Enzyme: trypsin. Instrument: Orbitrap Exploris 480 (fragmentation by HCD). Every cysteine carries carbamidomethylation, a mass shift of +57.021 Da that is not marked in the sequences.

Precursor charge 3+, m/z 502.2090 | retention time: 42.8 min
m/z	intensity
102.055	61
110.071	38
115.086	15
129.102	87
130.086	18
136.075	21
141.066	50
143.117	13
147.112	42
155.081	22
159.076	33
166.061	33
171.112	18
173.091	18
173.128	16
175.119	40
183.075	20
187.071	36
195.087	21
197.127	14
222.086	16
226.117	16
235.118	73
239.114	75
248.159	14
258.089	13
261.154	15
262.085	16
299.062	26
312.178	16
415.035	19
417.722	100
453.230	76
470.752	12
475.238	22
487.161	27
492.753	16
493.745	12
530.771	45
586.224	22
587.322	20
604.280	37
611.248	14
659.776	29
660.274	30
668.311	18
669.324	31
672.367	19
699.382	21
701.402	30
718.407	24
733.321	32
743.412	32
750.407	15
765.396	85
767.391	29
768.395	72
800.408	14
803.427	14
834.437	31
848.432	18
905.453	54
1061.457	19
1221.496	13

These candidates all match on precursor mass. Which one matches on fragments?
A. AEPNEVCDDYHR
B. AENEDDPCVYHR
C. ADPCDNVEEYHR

Option: C; peptide: ADPCDNVEEYHR. The counts of b and y ions that match are 3 for A, 4 for B and 10 for C.

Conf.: very high
Fragment assignments:
102.06  Imm-E
110.07  Imm-H
136.08  Imm-Y
159.08  a2
175.12  y1
187.07  b2
312.18  y2
475.24  y3
604.28  y4
611.25  y9++
659.78  y10++
660.27  y10++ isotope
733.32  y5
1061.46  y8
1221.50  y9